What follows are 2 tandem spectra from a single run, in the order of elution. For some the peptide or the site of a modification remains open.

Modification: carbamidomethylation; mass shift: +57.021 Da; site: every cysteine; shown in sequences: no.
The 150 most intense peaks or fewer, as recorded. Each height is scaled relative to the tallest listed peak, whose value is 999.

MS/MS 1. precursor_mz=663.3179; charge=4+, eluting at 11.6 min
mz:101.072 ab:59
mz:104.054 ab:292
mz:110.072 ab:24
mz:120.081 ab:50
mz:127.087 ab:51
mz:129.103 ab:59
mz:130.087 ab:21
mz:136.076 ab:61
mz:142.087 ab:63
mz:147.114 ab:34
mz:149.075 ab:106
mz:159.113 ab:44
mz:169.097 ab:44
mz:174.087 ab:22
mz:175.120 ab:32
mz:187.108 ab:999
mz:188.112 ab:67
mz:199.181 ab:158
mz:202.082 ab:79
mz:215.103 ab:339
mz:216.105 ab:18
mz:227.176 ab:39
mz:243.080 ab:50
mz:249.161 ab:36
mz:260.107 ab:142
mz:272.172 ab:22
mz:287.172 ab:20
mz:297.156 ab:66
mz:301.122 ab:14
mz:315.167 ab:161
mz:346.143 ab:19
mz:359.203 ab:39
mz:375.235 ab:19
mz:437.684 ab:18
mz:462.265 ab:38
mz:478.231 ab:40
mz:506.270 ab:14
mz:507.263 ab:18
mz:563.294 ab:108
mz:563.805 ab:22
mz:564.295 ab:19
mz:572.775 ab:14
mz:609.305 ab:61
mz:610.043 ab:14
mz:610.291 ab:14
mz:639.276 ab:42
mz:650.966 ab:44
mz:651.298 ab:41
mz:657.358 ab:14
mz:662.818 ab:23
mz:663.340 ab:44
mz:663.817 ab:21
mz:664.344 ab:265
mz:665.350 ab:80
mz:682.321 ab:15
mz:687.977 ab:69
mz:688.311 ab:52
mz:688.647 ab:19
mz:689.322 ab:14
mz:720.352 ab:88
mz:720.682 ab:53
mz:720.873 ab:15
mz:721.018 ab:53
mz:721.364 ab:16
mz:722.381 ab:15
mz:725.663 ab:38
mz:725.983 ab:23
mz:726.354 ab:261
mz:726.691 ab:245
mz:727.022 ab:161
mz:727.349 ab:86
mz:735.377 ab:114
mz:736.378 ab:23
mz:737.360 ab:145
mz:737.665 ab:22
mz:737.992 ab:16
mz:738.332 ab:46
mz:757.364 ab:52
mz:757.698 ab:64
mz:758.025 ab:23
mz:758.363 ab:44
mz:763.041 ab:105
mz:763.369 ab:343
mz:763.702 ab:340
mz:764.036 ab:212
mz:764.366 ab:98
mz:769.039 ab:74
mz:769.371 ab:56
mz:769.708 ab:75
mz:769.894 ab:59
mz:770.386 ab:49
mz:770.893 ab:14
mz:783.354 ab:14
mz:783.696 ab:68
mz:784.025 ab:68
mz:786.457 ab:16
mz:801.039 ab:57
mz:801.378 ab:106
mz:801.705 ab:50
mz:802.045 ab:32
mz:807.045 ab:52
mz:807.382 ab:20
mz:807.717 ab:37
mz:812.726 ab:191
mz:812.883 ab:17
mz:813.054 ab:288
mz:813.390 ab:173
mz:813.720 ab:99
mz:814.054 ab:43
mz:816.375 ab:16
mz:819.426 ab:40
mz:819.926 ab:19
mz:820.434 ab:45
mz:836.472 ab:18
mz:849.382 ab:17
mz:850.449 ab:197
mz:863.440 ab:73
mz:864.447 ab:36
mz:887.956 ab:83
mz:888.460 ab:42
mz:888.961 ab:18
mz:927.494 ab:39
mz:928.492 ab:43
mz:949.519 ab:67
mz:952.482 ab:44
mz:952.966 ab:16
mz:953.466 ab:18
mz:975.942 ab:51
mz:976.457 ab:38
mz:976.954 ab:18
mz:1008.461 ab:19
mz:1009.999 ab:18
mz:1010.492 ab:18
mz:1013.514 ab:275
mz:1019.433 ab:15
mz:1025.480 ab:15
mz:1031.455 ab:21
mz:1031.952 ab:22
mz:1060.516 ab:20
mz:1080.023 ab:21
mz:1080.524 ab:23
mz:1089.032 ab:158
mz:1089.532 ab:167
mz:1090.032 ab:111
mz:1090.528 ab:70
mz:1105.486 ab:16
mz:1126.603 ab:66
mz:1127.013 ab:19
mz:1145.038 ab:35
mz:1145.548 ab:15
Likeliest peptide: DVMQGTDEHVVCKVQHPN[Deamidated]GNKEK (0.65); DVMQGTDEHVVCKVQHPNGN[Deamidated]KEK (0.20); DVMQGTDEHVVCKVQ[Deamidated]HPNGNKEK (0.15)
The site of the modification is ambiguous.
Fragment annotation (first sequence): immonium Q = 101.072, immonium M = 104.054, immonium H = 110.072, y1-H2O = 129.103, y1-NH3 = 130.087, y1 = 147.114, a2 = 187.108, a2 M+1 = 188.112, b2 = 215.103, b2 M+1 = 216.105, b3 = 346.143, y12^2 = 720.352, y19^3 = 726.354, y19^3 M+1 = 726.691, y19^3 M+2 = 727.022, y20^3 = 769.039, y20^3 M+1 = 769.371, y20^3 M+2 = 769.708, y13^2 = 769.894, y21^3 = 812.726, y21^3 M+1 = 813.054, y21^3 M+2 = 813.390, y21^3 M+3 = 813.720, y14^2 = 819.426, y14^2 M+1 = 819.926, y15^2 = 887.956, y15^2 M+1 = 888.460, y15^2 M+2 = 888.961, y16^2 = 952.482, y17^2 = 1009.999, y17^2 M+1 = 1010.492, y18^2 = 1060.516, y19-H2O^2 = 1080.023, y19-H2O^2 M+1 = 1080.524, y19^2 = 1089.032, y19^2 M+1 = 1089.532, y19^2 M+2 = 1090.032, y19^2 M+3 = 1090.528

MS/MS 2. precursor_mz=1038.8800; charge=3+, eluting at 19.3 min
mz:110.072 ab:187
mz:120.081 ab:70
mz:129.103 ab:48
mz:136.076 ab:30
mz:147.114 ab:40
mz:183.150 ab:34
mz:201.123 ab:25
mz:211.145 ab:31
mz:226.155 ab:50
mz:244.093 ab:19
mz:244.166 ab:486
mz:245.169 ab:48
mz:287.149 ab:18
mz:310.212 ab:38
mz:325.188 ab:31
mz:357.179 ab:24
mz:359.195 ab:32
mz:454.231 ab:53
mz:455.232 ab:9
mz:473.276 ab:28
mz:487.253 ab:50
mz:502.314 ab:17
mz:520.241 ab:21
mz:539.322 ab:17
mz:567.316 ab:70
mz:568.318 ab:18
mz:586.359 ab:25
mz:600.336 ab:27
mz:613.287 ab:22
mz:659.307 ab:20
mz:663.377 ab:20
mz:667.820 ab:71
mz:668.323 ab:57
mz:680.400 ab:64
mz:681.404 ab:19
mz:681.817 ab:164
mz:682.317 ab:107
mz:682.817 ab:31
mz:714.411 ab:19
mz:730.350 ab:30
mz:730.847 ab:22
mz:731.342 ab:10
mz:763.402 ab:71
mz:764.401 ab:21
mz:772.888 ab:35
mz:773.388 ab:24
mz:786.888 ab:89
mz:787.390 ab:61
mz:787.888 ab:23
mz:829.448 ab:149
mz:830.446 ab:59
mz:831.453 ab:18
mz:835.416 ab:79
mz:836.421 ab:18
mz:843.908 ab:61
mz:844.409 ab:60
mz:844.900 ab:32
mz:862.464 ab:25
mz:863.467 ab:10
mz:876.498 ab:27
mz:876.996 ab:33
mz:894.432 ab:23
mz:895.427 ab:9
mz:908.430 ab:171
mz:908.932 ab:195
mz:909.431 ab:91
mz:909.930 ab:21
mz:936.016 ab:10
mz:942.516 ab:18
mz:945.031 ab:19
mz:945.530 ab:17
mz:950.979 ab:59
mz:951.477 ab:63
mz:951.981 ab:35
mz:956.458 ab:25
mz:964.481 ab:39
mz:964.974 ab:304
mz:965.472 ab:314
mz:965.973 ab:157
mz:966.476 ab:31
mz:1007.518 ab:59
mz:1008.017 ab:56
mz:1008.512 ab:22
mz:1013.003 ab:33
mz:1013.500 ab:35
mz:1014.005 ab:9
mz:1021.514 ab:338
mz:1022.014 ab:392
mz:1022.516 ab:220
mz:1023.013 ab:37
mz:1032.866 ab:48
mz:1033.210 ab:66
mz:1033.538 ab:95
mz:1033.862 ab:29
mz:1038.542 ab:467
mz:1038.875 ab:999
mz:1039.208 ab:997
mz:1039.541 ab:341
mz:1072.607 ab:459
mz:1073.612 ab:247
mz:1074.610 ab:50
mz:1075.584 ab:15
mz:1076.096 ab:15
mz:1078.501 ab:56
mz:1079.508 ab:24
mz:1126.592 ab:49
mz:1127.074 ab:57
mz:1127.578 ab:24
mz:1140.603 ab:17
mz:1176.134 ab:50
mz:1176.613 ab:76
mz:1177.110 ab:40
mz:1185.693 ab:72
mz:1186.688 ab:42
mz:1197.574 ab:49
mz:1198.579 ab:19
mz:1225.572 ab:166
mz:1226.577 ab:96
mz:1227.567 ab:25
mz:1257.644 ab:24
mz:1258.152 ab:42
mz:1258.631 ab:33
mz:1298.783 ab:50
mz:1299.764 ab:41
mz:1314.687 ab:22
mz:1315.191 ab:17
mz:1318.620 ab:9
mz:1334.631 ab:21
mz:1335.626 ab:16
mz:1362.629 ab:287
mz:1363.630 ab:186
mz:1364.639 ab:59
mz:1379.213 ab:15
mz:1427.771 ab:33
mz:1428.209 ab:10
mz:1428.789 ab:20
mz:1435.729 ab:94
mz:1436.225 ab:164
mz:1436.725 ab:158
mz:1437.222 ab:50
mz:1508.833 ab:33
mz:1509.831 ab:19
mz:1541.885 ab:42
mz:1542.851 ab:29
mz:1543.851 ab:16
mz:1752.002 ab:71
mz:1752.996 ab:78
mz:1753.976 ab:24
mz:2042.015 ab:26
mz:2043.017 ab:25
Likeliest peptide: FRVVSMDENFHPLNELIPLVYIQDPK with an M+1 precursor (0.90)
Elemental formula: C144H221N35O40S
Fragment annotation: immonium H = 110.072, immonium F = 120.081, y1-H2O = 129.103, immonium Y = 136.076, y1 = 147.114, internal PL-CO = 183.150, internal PL = 211.145, y2-H2O = 226.155, internal EN = 244.093, y2 = 244.166, y2 M+1 = 245.169, b2-NH3 = 287.149, internal PLV = 310.212, internal PLN = 325.188, internal LNE = 357.179, y3 = 359.195, internal PLNE = 454.231, internal PLNE M+1 = 455.232, internal PLVY = 473.276, y4 = 487.253, b4 = 502.314, internal YIQD = 520.241, internal PLNEL = 567.316, internal PLNEL M+1 = 568.318, internal PLVYI = 586.359, y5 = 600.336, b10^2 = 613.287, internal PLNELI = 680.400, internal PLNELI M+1 = 681.404, b11^2 = 681.817, b11^2 M+1 = 682.317, b11^2 M+2 = 682.817, y12^2 = 714.411, b12^2 = 730.350, b12^2 M+1 = 730.847, y6 = 763.402, y6 M+1 = 764.401, b13^2 = 786.888, b13^2 M+1 = 787.390, b13^2 M+2 = 787.888, b7 = 835.416, b7 M+1 = 836.421, b14^2 = 843.908, b14^2 M+1 = 844.409, y7 = 862.464, y7 M+1 = 863.467, y15^2 = 876.498, y15^2 M+1 = 876.996, b15^2 = 908.430, b15^2 M+1 = 908.932, b15^2 M+2 = 909.431, b15^2 M+3 = 909.930, y16-H2O^2 = 936.016, y16^2 = 945.031, y16^2 M+1 = 945.530, b16-NH3^2 = 956.458, b16^2 = 964.974, b16^2 M+1 = 965.472, b16^2 M+2 = 965.973, b16^2 M+3 = 966.476, b17-NH3^2 = 1013.003, b17-NH3^2 M+1 = 1013.500, b17-NH3^2 M+2 = 1014.005, b17^2 = 1021.514, b17^2 M+1 = 1022.014, b17^2 M+2 = 1022.516, b17^2 M+3 = 1023.013, precursor-NH3^3 = 1032.866, precursor^3 = 1038.542, precursor^3 M+1 = 1038.875, precursor^3 M+2 = 1039.208, precursor^3 M+3 = 1039.541, y9 = 1072.607, y9 M+1 = 1073.612, y9 M+2 = 1074.610, y18^2 = 1075.584, b9 = 1078.501, b9 M+1 = 1079.508, b19^2 = 1126.592, b20^2 = 1176.134, y10 = 1185.693, y10 M+1 = 1186.688, a10 = 1197.574, a10 M+1 = 1198.579, b10 = 1225.572, b10 M+1 = 1226.577, b21^2 = 1257.644, b21^2 M+1 = 1258.152, y11 = 1298.783, a11 = 1334.631, a11 M+1 = 1335.626, b11 = 1362.629, b11 M+1 = 1363.630, b11 M+2 = 1364.639, b24^2 = 1435.729, b24^2 M+1 = 1436.225, b24^2 M+2 = 1436.725, b24^2 M+3 = 1437.222, y15 = 1752.002, y15 M+1 = 1752.996, b17 = 2042.015, b17 M+1 = 2043.017

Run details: Species: Homo sapiens. Development of a rapid single-run LC-MS workflow (plasma proteome profiling) to quantify hundreds of plasma proteomes, including from finger-prick blood, with 20 min gradients. Runs include reproducibility replicates, repeated sampling of individuals over days and times of day, serum from individuals over time, dilution and contamination tests, and pre-fractionated plasma for a deep reference proteome. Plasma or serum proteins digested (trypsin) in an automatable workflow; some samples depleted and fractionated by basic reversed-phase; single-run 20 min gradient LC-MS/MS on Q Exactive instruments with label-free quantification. The peptides come from proteins digested with trypsin. Fragmentation type: HCD.